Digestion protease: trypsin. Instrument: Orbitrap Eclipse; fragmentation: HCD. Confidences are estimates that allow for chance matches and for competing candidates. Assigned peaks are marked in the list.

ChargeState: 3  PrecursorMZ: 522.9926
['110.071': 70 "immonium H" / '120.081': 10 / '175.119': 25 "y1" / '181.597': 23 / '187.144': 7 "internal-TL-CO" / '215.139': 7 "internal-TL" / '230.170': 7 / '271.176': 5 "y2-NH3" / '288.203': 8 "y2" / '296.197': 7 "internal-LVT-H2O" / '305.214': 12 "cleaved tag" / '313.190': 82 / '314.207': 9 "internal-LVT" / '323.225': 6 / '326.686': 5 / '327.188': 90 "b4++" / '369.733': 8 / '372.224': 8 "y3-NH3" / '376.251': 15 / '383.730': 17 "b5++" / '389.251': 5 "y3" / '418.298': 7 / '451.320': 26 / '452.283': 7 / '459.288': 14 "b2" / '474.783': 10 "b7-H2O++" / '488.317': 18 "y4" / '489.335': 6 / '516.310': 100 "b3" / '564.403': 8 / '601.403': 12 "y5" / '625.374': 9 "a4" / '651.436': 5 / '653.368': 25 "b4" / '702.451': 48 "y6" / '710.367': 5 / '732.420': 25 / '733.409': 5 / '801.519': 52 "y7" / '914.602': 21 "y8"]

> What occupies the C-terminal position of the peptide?
Arginine [R].

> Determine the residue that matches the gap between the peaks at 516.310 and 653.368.
The gap is 137.058, which matches histidine (H), residue mass 137.059.

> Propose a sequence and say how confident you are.
(+304.21)-PGGHLVTLVTLR, probability 99%

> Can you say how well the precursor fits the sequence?
The mass error is -1.2 ppm, as the calculated m/z is 522.9932.

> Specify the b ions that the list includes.
b2, b3, b4 and b5.

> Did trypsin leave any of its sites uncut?
It has none.